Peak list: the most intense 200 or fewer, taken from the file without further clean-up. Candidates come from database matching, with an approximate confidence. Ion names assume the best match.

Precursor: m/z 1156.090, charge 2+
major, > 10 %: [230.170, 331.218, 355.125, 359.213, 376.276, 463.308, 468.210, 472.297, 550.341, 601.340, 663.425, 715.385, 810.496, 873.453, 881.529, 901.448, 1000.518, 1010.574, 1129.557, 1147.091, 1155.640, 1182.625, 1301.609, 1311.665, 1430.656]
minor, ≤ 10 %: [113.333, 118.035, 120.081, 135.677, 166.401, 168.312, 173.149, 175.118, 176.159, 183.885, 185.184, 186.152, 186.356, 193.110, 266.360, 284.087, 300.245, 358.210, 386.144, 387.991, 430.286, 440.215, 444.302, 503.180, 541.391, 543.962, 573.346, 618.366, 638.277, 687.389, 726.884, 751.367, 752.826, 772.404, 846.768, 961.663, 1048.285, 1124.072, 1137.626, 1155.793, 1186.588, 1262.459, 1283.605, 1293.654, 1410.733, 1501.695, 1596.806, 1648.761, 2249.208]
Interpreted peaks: 376.276: y1; 463.308: y2; 550.341: y3; 663.425: y4; 810.496: y5; 881.529: y6; 1010.574: y7; 1182.625: y9; 1311.665: y10; 1410.733: y11; 1596.806: y13; 359.213: b1; 472.297: b2; 601.340: b3; 715.385: b4; 772.404: b5; 901.448: b6; 1000.518: b7; 1129.557: b8; 1186.588: b9; 1301.609: b10; 1430.656: b11; 1501.695: b12; 1648.761: b13; 1293.654: y10-H2O; 1283.605: b10-H2O; 331.218: a1; 444.302: a2; 573.346: a3; 687.389: a4; 873.453: a6; 1147.091: precursor-H2O++; 120.081: imm. F; 230.170: tag ion
Plausible peptides:
1) (tmt)-ELENGEVEGDEAFLSSK(tmt) (0.99)
Modified residues: a TMT 6/10/11-plex tag on the N-terminus and a TMT 6/10/11-plex tag on K17
Monoisotopic mass: 2310.1633 Da
Explained intensity: 65%
Bonds covered: 16 of 16
Neutral mass: 2310.165 Da
Order not fixed by the main ion series: none

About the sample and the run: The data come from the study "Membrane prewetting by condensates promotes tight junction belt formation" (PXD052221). Sample source (organism): Canis lupus familiaris. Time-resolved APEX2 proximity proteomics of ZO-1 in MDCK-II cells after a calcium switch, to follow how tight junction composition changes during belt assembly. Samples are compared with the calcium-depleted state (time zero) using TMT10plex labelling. Sample conditions: strain: MDCK-II. Enzyme used for proteolysis: trypsin. MS used: Orbitrap Fusion Lumos.